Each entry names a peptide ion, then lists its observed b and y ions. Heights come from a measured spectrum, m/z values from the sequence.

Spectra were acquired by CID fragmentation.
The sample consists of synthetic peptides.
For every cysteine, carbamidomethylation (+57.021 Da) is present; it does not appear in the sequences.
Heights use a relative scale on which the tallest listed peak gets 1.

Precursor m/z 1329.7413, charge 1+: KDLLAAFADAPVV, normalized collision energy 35
1016.541;1.000 "b10"
945.504;0.380 "b9"
1212.662;0.360 "b12"
830.477;0.150 "b8"
759.440;0.100 "b7"
612.372;0.060 "b6"
541.334;0.040 "b5"
1113.594;0.040 "b11"
860.451;0.010 "y9"

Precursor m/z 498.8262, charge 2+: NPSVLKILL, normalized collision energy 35
433.279;1.000 "b8 2+"
245.186;0.280 "y2"
752.466;0.270 "b7"
441.805;0.180 "y8 2+"
865.551;0.110 "b8"
376.737;0.100 "b7 2+"
599.449;0.070 "y5"
358.270;0.050 "y3"
698.517;0.050 "y6"
486.365;0.040 "y4"
785.549;0.040 "y7"
212.103;0.020 "b2"
398.203;0.020 "b4"
511.287;0.010 "b5"
639.382;0.010 "b6"

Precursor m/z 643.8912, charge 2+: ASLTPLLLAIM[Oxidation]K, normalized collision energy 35
914.574;1.000 "y8"
508.315;0.488 "y9 2+"
373.208;0.439 "b4"
478.269;0.317 "y4"
564.857;0.268 "y10 2+"
608.373;0.171 "y11 2+"
993.634;0.159 "b10"
457.791;0.146 "y8 2+"
591.353;0.146 "y5"
1015.622;0.134 "y9"
809.513;0.122 "b8"
583.345;0.110 "b6"
880.550;0.098 "b9"
704.438;0.073 "y6"
407.232;0.049 "y3"
696.429;0.049 "b7"
272.160;0.037 "b3"
294.148;0.037 "y2"
470.261;0.037 "b5"
1140.670;0.037 "b11"
1128.706;0.024 "y10"
817.522;0.012 "y7"

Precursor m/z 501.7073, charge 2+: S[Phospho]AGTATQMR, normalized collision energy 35
606.303;1.000 "y5"
535.266;0.850 "y4"
707.350;0.480 "y6"
397.112;0.450 "b4"
434.218;0.440 "y3"
764.372;0.380 "y7"
306.159;0.360 "y2"
468.149;0.310 "b5"
239.043;0.200 "b2"
175.119;0.190 "y1"
354.179;0.150 "y6 2+"
418.208;0.110 "y8 2+"
382.690;0.090 "y7 2+"
828.296;0.090 "b8"
697.255;0.080 "b7"
296.064;0.070 "b3"
303.655;0.060 "y5 2+"
268.136;0.040 "y4 2+"
569.197;0.030 "b6"

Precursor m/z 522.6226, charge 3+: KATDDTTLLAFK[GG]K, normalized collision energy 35
607.356;1.000 "y4"
536.319;0.760 "y3"
846.420;0.540 "b8"
720.440;0.440 "y5"
480.256;0.330 "b9 2+"
360.724;0.270 "y5 2+"
733.336;0.210 "b7"
423.714;0.130 "b8 2+"
389.251;0.100 "y2"
417.266;0.100 "y6 2+"
304.182;0.090 "y4 2+"
959.504;0.090 "b9"
719.383;0.080 "y12 2+"
515.774;0.070 "b10 2+"
710.378;0.060 "b12 2+"
833.524;0.040 "y6"
1030.542;0.040 "b10"
416.214;0.030 "b4"
589.309;0.030 "b11 2+"
632.289;0.030 "b6"
467.790;0.020 "y7 2+"
531.241;0.020 "b5"
200.139;0.010 "b2"
268.663;0.010 "y3 2+"
367.172;0.010 "b7 2+"
575.827;0.010 "y9 2+"
633.340;0.010 "y10 2+"

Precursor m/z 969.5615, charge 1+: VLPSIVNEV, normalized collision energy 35
757.409;1.000 "y7"
852.483;0.320 "b8"
609.397;0.150 "b6"
397.245;0.070 "b4"
510.329;0.060 "b5"
723.440;0.060 "b7"
460.240;0.020 "y4"
573.324;0.020 "y5"
870.493;0.010 "y8"

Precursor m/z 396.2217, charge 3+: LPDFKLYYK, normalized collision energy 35
537.287;1.000 "y8 2+"
431.247;0.370 "y6 2+"
326.171;0.110 "b3"
488.761;0.090 "y7 2+"
293.665;0.030 "y4 2+"
473.239;0.030 "y3"
586.324;0.020 "y4"
601.334;0.010 "b5"
861.487;0.010 "y6"